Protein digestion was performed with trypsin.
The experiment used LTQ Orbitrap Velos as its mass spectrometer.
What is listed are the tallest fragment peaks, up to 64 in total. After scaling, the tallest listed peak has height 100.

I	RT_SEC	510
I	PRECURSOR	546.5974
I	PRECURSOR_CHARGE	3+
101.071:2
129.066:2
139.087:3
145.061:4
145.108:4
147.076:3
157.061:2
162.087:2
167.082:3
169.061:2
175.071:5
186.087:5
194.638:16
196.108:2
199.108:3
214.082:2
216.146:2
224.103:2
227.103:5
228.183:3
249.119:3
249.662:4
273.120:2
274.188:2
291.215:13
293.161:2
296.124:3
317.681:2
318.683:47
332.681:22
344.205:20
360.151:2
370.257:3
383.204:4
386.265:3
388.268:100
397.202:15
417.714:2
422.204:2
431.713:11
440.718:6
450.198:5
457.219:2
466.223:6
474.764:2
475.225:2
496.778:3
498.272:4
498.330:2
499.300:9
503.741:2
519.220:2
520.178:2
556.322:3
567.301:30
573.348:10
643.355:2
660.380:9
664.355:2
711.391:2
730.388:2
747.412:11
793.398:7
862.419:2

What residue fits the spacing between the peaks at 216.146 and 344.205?
Between the peaks lies a gap of 128.059, matching glutamine (Q), for which the residue mass is 128.059.

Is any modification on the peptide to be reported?
Yes. Modification entry: an iTRAQ 4-plex tag on the N-terminus, phosphorylation on S5 and an iTRAQ 4-plex tag on K13.

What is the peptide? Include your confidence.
{"(itraq4)-AQPGS(ph)PESSGQPK(itraq4)": 0.99}

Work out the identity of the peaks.
101.071 (immonium Q) | 145.061 (internal SG) | 145.108 (tag ion) | 147.076 (internal SS-CO) | 157.061 (internal SS-H2O) | 175.071 (internal SS) | 186.087 (internal GQ) | 194.638 (y2²⁺) | 199.108 (internal PE-CO) | 216.146 (b1) | 227.103 (internal PE) | 273.120 (internal SGQ) | 274.188 (y1-NH3) | 291.215 (y1) | 344.205 (b2) | 360.151 (internal SSGQ) | 370.257 (y2-H2O) | 388.268 (y2) | 499.300 (y3-NH3) | 556.322 (y4-NH3) | 567.301 (b5-H3PO4) | 573.348 (y4) | 643.355 (y5-NH3) | 660.380 (y5) | 664.355 (b6-H3PO4) | 730.388 (y6-NH3) | 747.412 (y6) | 793.398 (b7-H3PO4)

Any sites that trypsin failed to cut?
No, none.

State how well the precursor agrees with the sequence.
m/z (calc) = 546.5973; error = +0.1 ppm.

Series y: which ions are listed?
y1, y2, y4, y5 and y6.